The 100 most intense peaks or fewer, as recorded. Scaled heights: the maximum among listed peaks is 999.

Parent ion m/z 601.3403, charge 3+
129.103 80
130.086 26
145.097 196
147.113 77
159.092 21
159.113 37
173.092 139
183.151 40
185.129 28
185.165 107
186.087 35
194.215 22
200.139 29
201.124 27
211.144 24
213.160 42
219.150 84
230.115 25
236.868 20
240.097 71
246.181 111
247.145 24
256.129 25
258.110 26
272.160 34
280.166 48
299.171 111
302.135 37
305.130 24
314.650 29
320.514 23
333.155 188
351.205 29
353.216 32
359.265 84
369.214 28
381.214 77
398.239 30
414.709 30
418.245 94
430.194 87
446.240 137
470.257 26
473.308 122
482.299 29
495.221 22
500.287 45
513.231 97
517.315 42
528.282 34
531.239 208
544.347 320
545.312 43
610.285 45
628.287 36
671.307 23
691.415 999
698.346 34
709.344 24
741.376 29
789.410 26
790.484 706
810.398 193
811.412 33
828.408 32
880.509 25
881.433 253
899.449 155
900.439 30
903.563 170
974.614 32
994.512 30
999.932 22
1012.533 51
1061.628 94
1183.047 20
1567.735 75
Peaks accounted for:
147.113: y1 +K
246.181: y2 +V
359.265: y3 +L
473.308: y4 +N
544.347: y5 +A
691.415: y6 +F
790.484: y7 +V
903.563: y8 +L
974.614: y9 +A
1061.628: y10 +S
173.092: b2 +TA
302.135: b3 +E
430.194: b4 +Q
531.239: b5 +T
628.287: b6 +P
741.376: b7 +L
828.408: b8 +S
899.449: b9 +A
1012.533: b10 +L
129.103: y1-H2O
130.086: y1-NH3
513.231: b5-H2O
610.285: b6-H2O
810.398: b8-H2O
881.433: b9-H2O
994.512: b10-H2O
145.097: a2
183.151: int(PL-CO)
185.129: int(AL)
185.165: int(LV-CO)
186.087: int(AN)
201.124: int(LS)
211.144: int(PL)
213.160: int(LV)
219.150: int(VF-CO)
230.115: int(QT)
240.097: int(EQ-H2O)
247.145: int(VF)
258.110: int(EQ)
272.160: int(LSA)
299.171: int(ANL)
333.155: int(FAN)
369.214: int(PLSA)
398.239: int(ANLV)
446.240: int(FANL)
482.299: int(PLSAL)
Best hit: TAEQTPLSALVFANLVK
Posterior probability: 0.99
Modifications: none | Chemical formula: C82H136N20O25 | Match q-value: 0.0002 | Protein match: Aldehyde dehydrogenase (BJF96_g7982, A0A2J8BVM0) | Position in protein: 189-205 | Precursor neutral mass: 1800.999 Da | Residues the ladder does not order: T1-A2

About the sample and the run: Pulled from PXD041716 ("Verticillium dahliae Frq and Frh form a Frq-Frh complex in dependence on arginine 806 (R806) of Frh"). Organism of origin: Verticillium dahliae JR2. The sample: strain: JR2; material: mycelium; medium: simulated xylem medium; time: 2 days; extract: GFP pull-down eluate. Digestion of the proteins employed trypsin. Instrument used: Q Exactive HF. Processing: isotope clusters collapsed and converted to charge 1; other peaks left as measured.